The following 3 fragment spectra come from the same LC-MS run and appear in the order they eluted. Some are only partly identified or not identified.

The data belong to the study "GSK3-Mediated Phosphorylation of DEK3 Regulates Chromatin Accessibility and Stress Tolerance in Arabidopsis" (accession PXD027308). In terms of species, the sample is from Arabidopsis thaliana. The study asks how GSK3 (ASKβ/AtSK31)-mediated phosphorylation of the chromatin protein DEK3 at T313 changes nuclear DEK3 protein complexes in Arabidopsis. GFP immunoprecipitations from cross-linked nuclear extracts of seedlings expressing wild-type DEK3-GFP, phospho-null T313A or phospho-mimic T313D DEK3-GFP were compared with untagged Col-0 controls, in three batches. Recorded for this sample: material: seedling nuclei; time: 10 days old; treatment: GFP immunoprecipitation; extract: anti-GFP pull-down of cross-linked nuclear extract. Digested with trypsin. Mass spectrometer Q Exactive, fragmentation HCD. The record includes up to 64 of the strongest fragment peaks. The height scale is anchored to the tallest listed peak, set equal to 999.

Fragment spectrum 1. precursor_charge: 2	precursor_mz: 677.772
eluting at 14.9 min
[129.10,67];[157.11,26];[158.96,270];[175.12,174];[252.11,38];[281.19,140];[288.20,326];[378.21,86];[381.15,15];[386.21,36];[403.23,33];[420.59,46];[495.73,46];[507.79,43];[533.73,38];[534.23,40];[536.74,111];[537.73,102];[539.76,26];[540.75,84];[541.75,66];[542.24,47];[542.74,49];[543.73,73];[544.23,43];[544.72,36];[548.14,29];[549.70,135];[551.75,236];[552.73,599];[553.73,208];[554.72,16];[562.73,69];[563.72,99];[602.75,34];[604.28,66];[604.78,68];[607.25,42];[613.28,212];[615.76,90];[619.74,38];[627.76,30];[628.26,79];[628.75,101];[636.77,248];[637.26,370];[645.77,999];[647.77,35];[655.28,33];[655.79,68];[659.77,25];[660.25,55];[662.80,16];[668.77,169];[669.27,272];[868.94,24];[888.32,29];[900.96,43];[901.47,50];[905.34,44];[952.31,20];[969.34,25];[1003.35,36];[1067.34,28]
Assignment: NHEEEM[Oxidation]KDLR + a calcium ion in place of two protons (+37.947 Da) (site open) [low, 40%]; alternatively another sequence or form [low, 60%]
Measured neutral mass: 1353.529 Da
Peak assignments:
645.77  parent-CH4SO++
288.20  y2
669.27  parent-NH3++
175.12  y1
668.77  parent-H2O++
252.11  b2
386.21  y3-NH3
1003.35  b8-CH4SO
403.23  y3
888.32  b7-CH4SO
548.14  b4
1067.34  b8
157.11  y1-H2O
952.31  b7
381.15  b3

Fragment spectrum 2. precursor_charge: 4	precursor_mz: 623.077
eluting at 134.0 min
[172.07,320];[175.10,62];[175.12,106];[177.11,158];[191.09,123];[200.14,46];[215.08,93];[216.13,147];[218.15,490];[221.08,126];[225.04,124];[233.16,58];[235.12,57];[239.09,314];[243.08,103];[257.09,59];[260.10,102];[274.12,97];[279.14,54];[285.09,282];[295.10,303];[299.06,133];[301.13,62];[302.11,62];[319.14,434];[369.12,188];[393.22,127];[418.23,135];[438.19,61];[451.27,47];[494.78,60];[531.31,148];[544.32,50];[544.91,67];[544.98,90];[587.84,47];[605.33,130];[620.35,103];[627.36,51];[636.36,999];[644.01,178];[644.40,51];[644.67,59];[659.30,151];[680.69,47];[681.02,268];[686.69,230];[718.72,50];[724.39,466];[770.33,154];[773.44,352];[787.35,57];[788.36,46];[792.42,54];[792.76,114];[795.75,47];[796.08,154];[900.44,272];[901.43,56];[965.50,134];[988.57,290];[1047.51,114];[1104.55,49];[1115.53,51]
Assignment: NGFIQSLK[Succinyl]DDPSVSKEILAEAK [medium, 80%]; alternatively another sequence or form [very low, 20%]
Measured neutral mass: 2488.279 Da
Peak assignments:
636.36  y12++
218.15  y2
724.39  y19+++
319.14  b3
773.44  y7
172.07  b2
988.57  y9
686.69  y18+++
644.01  y17+++
531.31  y5
216.13  SK internal
418.23  y4
965.50  y17++
792.76  y21+++ M+1
302.11  b3-NH3
301.13  b3-H2O
494.78  y9++
792.42  y21+++
644.40  y6
544.32  y10++
451.27  y8++
587.84  y11++
200.14  y2-H2O

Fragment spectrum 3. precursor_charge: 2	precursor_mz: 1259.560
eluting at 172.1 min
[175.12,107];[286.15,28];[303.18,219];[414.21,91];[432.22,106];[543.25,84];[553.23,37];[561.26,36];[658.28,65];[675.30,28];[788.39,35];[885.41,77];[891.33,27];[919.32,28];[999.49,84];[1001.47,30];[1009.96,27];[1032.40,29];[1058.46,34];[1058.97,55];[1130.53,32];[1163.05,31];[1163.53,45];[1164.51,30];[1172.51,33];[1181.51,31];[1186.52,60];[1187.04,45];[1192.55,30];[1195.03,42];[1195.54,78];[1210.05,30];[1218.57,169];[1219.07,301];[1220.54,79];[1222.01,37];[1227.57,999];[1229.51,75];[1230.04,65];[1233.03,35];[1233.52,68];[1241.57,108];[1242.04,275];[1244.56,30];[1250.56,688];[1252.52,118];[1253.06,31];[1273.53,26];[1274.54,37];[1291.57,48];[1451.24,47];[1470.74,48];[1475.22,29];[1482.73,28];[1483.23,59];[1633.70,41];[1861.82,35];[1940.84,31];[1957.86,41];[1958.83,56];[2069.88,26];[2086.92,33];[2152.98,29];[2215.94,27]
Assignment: no peptide assigned
Measured neutral mass: 2517.105 Da